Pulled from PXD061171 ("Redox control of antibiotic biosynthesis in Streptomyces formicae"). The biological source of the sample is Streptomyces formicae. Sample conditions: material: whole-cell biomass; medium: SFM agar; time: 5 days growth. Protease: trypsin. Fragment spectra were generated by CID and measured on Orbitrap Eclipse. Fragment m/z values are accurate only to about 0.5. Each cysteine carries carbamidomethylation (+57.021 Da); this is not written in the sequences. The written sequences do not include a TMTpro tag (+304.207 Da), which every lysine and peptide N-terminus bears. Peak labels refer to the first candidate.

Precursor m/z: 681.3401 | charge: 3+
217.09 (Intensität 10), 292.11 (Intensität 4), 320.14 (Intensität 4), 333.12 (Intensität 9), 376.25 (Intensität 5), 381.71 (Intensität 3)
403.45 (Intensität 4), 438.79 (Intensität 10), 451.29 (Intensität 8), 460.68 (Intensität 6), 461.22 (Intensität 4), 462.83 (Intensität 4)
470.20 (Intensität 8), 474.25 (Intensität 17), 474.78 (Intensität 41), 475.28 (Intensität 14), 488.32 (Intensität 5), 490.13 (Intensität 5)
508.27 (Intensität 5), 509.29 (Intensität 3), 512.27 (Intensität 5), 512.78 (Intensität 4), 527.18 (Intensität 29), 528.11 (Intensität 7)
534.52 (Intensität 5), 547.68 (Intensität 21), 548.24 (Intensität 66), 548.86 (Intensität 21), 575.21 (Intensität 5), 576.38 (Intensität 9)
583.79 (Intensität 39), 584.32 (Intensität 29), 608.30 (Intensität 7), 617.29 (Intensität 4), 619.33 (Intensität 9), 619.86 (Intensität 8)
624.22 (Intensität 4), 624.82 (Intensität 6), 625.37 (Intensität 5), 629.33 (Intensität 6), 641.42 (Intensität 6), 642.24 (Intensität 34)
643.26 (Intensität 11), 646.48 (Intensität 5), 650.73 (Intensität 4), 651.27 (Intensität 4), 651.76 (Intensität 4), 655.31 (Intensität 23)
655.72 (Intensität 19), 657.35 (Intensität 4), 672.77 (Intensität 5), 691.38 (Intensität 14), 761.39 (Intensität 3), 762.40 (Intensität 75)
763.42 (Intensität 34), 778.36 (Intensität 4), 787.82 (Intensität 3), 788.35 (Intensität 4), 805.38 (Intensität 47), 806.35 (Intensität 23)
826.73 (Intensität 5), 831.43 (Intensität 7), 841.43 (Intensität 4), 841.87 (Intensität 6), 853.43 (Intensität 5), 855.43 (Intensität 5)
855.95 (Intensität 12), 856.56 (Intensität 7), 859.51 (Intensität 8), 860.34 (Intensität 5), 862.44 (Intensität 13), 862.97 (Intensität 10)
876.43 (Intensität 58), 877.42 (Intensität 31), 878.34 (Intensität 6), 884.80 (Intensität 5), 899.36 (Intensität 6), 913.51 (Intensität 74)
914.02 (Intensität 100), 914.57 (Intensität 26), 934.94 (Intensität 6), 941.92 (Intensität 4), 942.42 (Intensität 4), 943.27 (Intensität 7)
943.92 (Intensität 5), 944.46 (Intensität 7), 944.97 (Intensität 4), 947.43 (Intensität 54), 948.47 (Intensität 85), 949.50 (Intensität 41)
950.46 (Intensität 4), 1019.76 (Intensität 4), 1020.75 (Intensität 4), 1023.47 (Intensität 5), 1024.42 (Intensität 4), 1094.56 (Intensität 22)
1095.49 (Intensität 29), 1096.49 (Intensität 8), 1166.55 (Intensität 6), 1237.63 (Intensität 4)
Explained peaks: b6 (948.47); b5 (762.40); y8 (876.43); y9 (947.43); y7 (805.38); b6 isotope (949.50); b8++ (583.79); b5 isotope (763.42); y6 (642.24); y8 isotope (877.42); b7 (1095.49); y5 (527.18); y7 isotope (806.35); y10 (1094.56); y10++ (547.68); y9++ (474.25); b4 (691.38); y6 isotope (643.26); y8++ (438.79); b9++ (619.33); y3 (333.12); b3 (576.38); y4 (470.20); y12+++ (451.29); b7 isotope (1096.49); y5 isotope (528.11); b8 (1166.55); b1 (376.25); b13++ (855.43); b9 (1237.63); y7-NH3 (788.35); y6-H2O (624.22)
Peptide: ASLDAWFAAYDGHSAR
Chance of being right: 99%
Also possible: none
Theoretical neutral mass: 2040.9978 Da; Precursor error: +0.3 ppm; Cleavages seen: 12 of 15; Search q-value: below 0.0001; Protein: DUF4440 domain-containing protein (KY5_5445c, A0A291QG85); Residues: 17-32; Taxon: Streptomyces formicae; Measured neutral mass: 2040.998 Da